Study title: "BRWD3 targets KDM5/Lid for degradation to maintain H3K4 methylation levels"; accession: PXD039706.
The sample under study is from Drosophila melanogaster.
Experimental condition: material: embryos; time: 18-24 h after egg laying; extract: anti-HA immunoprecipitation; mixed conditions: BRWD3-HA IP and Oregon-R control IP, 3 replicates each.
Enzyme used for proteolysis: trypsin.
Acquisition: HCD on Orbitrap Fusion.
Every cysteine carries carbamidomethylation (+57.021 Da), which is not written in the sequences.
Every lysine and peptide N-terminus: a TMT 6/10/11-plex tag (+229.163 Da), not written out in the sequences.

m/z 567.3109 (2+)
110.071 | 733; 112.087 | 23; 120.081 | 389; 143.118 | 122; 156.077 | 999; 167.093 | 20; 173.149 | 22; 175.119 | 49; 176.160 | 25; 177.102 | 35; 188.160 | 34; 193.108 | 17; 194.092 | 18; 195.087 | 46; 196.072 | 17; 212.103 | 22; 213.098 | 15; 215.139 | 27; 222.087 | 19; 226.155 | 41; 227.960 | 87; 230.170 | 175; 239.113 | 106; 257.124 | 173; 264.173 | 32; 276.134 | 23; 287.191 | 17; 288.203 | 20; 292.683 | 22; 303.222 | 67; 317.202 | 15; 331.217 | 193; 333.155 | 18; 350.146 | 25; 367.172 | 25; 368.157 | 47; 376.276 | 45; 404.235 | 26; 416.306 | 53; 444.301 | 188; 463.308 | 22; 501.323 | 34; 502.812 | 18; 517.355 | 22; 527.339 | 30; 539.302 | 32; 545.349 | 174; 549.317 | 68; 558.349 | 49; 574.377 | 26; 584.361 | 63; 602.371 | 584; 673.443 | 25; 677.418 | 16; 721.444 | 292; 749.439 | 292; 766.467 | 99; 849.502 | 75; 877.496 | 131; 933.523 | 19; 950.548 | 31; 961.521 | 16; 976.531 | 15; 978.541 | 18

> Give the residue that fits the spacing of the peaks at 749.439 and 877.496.
Delta = 128.057; match: glutamine (Q) (residue mass 128.059).

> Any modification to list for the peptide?
No reportable modification.

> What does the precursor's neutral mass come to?
Subtract 1.00728 from the m/z and multiply the result by 2: 1132.607 Da.

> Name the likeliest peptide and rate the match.
* TITGFQTH (99%)

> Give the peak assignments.
156.077,y1
110.071,imm. H
602.371,b4
120.081,imm. F
749.439,b5
721.444,a5
331.217,b1
444.301,b2
230.170,intact tag
545.349,b3
257.124,y2
877.496,b6
239.113,y2-H2O
849.502,a6
303.222,a1
584.361,b4-H2O
416.306,a2
368.157,y3-NH3
950.548,a7
527.339,b3-H2O
215.139,internal-IT
574.377,a4
367.172,y3-H2O
276.134,internal-FQ
517.355,a3
978.541,b7
333.155,internal-GFQ
961.521,b7-NH3

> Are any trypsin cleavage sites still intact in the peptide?
No site was missed.

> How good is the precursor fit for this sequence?
From the calculated m/z, 567.3113, an error of -0.6 ppm follows.